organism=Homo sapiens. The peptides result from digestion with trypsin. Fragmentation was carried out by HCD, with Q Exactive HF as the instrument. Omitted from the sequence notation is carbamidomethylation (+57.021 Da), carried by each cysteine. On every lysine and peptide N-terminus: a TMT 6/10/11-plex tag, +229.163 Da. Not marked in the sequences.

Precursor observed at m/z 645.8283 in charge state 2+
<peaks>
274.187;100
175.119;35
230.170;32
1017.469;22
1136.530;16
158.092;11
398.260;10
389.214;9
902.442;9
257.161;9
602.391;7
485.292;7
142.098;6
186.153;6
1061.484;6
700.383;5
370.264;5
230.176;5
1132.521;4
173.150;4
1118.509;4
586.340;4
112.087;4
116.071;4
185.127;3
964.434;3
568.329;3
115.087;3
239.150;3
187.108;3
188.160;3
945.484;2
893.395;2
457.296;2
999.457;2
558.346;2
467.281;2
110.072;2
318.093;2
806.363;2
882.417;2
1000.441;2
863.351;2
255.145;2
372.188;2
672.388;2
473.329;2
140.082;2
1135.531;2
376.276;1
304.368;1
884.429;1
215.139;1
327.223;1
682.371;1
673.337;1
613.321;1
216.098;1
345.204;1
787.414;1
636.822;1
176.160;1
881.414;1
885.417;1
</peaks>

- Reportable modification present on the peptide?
  No, none to report.

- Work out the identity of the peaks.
  y1+ +R 175.12 | y2+ +V 274.19 | y3+ +D 389.21 | y7+ 806.36 | y8+ +S 893.40 | y9+ +A 964.43 | b1+ +P 327.22 | b2+ +A 398.26 | b3+ +S 485.29 | b4+ +T 586.34 | b5+ +N 700.38 | b6+ +S 787.41 | b7+ +D 902.44 | b8+ +D 1017.47 | y1-NH3+ 158.09 | y2-NH3+ 257.16 | y3-NH3+ 372.19 | b3-H2O+ 467.28 | b4-H2O+ 568.33 | b5-H2O+ 682.37 | b7-H2O+ 884.43 | b7-NH3+ 885.42 | b8-H2O+ 999.46 | b8-NH3+ 1000.44 | a2+ 370.26 | a3+ 457.30 | a4+ 558.35 | a5+ 672.39 | p-H2O++ 636.82 | int(TN) 216.10 | int(SDD) 318.09 | R-NH3 immonium 112.09 | tag ion 230.17

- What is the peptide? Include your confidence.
  PASTNSDDVR [0.99]

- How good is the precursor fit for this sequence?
  m/z calculated: 645.8280. Resulting error: +0.5 ppm.

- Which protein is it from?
  Glucose-6-phosphate 1-dehydrogenase (G6PD, P11413), residues 276 to 285.

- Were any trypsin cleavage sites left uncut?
  There are none.

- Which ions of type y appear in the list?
  y1, y2, y3, y7, y8 and y9.